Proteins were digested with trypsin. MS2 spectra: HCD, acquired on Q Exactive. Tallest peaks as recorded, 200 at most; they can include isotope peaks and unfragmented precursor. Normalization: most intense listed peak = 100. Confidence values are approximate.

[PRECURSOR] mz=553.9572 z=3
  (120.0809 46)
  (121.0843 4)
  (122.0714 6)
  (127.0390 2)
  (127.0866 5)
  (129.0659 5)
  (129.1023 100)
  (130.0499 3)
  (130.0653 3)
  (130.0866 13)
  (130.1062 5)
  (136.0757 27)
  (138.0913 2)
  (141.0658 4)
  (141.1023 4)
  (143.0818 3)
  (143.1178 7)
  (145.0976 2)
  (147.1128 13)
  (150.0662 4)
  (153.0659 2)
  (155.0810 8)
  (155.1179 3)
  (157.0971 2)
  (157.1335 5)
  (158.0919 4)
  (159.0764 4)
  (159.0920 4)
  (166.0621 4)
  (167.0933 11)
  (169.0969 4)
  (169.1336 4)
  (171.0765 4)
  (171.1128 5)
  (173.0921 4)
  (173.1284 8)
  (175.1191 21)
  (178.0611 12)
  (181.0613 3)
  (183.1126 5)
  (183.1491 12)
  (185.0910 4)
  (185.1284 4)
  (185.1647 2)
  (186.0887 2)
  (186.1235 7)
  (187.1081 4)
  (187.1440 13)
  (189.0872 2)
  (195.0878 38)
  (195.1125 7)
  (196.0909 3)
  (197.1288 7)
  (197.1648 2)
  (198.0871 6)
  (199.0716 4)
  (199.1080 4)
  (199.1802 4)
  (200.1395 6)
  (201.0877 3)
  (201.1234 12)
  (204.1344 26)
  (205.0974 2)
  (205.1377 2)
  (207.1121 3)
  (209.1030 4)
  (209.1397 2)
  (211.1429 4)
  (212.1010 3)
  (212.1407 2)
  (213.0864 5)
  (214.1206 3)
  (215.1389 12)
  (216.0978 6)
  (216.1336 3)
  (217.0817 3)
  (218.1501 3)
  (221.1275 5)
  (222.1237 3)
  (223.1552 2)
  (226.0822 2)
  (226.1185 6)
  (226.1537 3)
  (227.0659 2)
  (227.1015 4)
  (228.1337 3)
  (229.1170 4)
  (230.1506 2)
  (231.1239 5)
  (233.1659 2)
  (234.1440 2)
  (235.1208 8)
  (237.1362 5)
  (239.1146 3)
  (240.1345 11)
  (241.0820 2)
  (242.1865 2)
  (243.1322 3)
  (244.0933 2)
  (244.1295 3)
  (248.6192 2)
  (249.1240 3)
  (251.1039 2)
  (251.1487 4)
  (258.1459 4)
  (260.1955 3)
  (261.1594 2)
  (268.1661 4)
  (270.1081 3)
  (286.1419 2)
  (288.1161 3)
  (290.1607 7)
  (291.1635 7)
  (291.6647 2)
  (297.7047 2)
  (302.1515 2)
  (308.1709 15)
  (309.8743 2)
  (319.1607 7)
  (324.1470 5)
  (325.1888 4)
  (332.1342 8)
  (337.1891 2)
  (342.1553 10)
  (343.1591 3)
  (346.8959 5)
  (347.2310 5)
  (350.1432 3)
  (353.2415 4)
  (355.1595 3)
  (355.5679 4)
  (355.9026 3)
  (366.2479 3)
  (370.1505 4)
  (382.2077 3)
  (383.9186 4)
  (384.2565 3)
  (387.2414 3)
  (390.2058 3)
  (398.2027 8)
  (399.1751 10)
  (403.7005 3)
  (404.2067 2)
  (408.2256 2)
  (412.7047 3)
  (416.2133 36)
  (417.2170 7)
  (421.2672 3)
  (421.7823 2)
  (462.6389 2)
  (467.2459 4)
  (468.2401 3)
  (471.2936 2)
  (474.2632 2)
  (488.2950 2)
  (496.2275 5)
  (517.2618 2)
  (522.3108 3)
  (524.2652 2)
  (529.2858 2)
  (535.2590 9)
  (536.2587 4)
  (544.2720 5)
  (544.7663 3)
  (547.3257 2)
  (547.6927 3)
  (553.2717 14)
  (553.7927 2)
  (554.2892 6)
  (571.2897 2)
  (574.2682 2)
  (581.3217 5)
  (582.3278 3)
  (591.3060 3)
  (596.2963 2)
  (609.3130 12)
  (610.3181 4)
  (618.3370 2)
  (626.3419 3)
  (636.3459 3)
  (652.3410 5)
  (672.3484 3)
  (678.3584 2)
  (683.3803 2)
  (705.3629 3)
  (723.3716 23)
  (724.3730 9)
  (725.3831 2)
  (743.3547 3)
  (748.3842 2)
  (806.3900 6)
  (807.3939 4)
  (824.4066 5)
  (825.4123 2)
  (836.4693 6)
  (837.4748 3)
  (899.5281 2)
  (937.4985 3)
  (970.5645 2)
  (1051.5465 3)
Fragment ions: y1 at 147.1128 | y2 at 204.1344 | y3 at 319.1607 | y4 at 416.2133 | y6 at 652.3410 | y7 at 723.3716 | y8 at 836.4693 | y10 at 1051.5465 | b2 at 195.0878 | b3 at 342.1553 | b4 at 399.1751 | b5 at 496.2275 | b5 2+ at 248.6192 | b6 at 609.3130 | b8 at 824.4066 | b8 2+ at 412.7047 | b9 at 937.4985 | y1-H2O at 129.1023 | y1-NH3 at 130.0866 | y2-H2O at 186.1235 | y2-NH3 at 187.1081 | y4-H2O at 398.2027 | y5-H2O at 535.2590 | y7-H2O at 705.3629 | b3-H2O at 324.1470 | b6-H2O at 591.3060 | b8-H2O at 806.3900 | b8-H2O 2+ at 403.7005 | b15-H2O 2+ at 748.3842 | a2 at 167.0933 | a6 at 581.3217 | int(GPI) at 268.1661 | int(PDG) at 270.1081 | int(FGP) at 302.1515 | int(AVH) at 308.1709 | int(PIN) at 325.1888 | int(HPD) at 350.1432 | int(GPIN) at 382.2077 | immonium F at 120.0809 | immonium F M+1 at 121.0843 | b2 M+1 at 196.0909 | y2 M+1 at 205.1377 | b3 M+1 at 343.1591 | y4 M+1 at 417.2170 | y5-H2O M+1 at 536.2587 | a6 M+1 at 582.3278 | b6 M+1 at 610.3181 | y7 M+1 at 724.3730 | y7 M+2 at 725.3831 | b8-H2O M+1 at 807.3939 | b8 M+1 at 825.4123 | y8 M+1 at 837.4748
Proposed peptide: GHFGPINTIAVHPDGK
ID confidence: 99%
Molecular formula: C75H114N22O21; Calculated monoisotopic mass: 1658.8529 Da; Error: -1.9 ppm; Bond coverage: 12 of 15; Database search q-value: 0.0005; Neutral mass: 1658.850 Da; Order not fixed by the main ion series: G1-H2, N7-T8, V11-H12